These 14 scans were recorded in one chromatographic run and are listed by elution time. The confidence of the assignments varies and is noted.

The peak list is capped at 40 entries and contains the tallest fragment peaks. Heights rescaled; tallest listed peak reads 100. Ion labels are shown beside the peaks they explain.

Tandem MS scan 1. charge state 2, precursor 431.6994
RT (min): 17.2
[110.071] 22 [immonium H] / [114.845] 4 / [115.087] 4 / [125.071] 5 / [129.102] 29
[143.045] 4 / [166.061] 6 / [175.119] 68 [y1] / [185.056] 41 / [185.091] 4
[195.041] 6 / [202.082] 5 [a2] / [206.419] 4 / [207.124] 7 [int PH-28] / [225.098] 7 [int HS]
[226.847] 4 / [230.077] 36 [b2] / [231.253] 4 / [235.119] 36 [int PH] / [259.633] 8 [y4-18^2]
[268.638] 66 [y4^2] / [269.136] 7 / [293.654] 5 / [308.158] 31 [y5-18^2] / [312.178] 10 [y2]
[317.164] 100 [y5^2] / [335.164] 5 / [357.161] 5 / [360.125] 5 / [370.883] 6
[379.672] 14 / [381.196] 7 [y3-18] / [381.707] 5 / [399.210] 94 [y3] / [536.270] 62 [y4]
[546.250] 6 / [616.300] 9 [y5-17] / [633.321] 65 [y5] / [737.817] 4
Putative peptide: DNPHSHR (prob. 0.99)

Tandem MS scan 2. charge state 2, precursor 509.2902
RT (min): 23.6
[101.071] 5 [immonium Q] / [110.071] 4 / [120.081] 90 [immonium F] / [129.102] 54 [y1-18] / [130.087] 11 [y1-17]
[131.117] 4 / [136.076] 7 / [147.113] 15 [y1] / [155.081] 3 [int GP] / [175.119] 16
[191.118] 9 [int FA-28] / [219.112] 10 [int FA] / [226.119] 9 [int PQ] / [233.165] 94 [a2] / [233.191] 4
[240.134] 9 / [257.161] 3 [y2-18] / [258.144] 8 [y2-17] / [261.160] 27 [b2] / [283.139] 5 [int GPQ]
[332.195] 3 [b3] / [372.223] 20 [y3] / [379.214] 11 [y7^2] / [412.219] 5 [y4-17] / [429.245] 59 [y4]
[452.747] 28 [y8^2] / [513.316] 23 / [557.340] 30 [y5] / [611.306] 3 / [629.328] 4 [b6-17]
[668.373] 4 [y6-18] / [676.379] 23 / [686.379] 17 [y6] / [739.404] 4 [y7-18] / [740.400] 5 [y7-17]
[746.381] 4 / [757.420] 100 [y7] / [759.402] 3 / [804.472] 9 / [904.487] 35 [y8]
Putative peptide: IFAEKGPQK (prob. 0.99)

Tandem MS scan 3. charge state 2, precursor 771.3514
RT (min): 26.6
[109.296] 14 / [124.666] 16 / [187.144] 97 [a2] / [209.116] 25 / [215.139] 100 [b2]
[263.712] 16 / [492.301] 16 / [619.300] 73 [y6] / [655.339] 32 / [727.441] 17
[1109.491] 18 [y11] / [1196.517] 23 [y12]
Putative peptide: TLMSSGQM[Oxidation]APSSSNK (prob. 0.90)

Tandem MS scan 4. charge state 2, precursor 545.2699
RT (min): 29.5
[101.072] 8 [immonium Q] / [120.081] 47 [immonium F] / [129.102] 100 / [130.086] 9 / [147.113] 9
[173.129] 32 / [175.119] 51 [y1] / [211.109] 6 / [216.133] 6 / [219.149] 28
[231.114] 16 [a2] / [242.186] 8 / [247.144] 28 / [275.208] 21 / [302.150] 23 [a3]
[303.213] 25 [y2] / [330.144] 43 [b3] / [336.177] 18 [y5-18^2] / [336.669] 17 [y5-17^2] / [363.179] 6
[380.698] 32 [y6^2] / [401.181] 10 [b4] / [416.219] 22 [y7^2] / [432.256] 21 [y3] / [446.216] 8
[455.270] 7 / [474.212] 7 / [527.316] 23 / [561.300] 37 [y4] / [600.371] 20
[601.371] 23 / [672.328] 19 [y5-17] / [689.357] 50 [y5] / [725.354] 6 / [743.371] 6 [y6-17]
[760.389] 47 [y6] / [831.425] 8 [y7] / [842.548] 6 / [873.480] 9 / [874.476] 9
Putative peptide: [Gln->pyro-Glu]-QFAAQEEKR (prob. 0.99)

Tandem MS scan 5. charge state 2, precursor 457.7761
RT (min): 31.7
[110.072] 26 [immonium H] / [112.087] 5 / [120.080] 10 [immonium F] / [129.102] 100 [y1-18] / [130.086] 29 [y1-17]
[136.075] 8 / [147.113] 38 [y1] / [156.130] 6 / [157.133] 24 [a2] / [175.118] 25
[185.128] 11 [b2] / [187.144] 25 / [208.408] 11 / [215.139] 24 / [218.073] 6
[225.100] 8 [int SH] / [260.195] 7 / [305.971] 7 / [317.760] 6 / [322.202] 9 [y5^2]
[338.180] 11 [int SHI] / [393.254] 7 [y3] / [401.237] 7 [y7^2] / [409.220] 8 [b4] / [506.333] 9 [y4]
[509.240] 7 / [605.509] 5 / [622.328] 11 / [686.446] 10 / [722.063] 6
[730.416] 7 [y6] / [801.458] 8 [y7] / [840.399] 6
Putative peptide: LASHIFVK (prob. 0.99)

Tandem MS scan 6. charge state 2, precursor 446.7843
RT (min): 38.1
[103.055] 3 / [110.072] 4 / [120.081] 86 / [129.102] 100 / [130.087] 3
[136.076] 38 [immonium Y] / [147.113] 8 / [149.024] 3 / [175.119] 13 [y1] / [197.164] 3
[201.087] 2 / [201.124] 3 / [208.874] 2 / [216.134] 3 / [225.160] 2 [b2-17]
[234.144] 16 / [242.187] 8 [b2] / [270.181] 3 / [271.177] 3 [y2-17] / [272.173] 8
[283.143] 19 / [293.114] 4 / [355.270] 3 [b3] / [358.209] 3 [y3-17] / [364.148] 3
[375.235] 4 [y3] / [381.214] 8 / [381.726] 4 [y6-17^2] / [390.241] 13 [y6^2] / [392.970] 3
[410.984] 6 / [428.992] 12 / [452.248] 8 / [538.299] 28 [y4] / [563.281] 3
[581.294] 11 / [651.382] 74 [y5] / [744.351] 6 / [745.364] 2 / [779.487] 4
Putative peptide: LKLYSLR (prob. 0.99)

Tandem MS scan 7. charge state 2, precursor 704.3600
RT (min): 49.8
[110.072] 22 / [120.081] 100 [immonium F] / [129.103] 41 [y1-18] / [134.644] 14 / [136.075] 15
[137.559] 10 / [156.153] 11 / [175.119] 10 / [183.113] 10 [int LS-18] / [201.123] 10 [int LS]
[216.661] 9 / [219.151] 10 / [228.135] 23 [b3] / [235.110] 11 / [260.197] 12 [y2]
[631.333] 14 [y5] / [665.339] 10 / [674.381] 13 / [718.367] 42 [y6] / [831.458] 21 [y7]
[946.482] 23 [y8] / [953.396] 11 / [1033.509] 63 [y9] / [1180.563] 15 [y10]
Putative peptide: AGVFSDLSNQELK (prob. 0.99)

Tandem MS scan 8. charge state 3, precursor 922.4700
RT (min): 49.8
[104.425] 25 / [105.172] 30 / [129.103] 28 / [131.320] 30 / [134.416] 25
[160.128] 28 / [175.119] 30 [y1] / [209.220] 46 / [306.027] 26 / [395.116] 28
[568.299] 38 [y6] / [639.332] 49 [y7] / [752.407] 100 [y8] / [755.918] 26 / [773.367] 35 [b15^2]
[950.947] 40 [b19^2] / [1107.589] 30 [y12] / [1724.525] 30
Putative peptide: DTSTIGQERVDSANALANGLIAGGHAAR (prob. 0.90)

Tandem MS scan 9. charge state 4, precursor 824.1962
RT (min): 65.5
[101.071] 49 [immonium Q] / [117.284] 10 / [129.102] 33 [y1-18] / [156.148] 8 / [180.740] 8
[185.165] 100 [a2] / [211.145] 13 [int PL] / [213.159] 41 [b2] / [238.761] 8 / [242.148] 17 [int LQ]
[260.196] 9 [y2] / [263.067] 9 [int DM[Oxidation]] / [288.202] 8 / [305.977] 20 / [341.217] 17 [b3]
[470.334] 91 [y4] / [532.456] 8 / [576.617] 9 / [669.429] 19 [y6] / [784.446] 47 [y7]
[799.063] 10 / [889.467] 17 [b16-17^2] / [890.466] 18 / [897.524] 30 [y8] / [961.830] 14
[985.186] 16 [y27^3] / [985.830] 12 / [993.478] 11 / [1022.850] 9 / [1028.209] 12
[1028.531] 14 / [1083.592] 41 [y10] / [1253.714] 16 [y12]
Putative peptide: VLQAGSSRPWQEVLKDM[Oxidation]VGLDALDAQPLLK (prob. 0.90)

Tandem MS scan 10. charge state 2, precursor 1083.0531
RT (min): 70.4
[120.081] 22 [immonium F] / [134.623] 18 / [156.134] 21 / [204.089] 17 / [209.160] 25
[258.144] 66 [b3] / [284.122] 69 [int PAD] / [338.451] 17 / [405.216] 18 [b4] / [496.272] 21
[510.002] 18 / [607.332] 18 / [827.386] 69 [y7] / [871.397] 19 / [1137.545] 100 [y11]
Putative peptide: SGLFPADIVQPAAAPDFSFSK (prob. 0.60) or another sequence or form (prob. 0.40)

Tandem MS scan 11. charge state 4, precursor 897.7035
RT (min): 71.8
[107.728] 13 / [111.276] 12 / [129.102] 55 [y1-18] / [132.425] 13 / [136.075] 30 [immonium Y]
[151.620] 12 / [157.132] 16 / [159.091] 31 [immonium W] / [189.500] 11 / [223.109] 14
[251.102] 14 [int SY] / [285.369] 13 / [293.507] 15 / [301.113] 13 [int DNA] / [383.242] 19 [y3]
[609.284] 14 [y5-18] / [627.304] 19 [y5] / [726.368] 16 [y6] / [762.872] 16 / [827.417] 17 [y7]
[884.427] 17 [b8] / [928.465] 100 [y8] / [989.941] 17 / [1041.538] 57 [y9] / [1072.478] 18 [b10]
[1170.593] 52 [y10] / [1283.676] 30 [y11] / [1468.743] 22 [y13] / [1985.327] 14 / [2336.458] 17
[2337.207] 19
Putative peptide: KPDVNWGSSTQALSYVSALDNALELTTVEDHVK (prob. 0.90)

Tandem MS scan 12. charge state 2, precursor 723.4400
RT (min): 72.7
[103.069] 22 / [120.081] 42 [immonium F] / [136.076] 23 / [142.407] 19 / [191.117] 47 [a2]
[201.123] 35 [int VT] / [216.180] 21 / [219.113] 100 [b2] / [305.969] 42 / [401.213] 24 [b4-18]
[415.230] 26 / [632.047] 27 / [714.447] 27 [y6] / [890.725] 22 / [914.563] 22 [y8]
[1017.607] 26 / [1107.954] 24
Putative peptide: AFVTLTVLNILNK (prob. 0.90)

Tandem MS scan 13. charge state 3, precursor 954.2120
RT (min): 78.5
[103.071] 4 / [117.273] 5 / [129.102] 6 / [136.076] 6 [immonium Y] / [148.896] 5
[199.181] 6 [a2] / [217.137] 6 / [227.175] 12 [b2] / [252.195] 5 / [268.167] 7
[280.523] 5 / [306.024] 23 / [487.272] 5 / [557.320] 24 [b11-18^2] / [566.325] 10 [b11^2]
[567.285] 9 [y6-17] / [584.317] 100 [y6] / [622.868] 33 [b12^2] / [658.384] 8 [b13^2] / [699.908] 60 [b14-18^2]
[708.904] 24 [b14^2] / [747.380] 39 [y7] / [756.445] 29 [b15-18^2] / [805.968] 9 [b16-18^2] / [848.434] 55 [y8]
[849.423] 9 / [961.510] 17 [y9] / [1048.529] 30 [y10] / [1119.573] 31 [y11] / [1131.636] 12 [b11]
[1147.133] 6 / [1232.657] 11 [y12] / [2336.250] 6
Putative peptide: LLATSKPVYSALATLVLASITYPPSAGR (prob. 0.90)

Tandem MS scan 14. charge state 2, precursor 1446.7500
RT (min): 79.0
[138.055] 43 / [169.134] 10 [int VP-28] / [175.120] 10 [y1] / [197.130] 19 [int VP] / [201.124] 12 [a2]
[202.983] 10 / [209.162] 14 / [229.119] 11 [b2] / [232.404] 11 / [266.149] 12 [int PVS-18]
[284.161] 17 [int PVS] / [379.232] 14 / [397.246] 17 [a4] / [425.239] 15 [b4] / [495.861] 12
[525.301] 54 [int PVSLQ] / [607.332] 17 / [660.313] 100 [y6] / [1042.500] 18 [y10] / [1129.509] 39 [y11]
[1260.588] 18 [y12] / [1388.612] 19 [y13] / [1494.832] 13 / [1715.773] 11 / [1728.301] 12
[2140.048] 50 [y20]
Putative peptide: EVPVSLQPVLDTLLQMSGPEVPMGAER (prob. 0.90)

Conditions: The sample material stems from Homo sapiens. Sample conditions: run type: fraction series; material: kidney cortex biopsy, pooled; fraction: gel slice 05. The digest was prepared with trypsin. Instrument used: Q Exactive HF.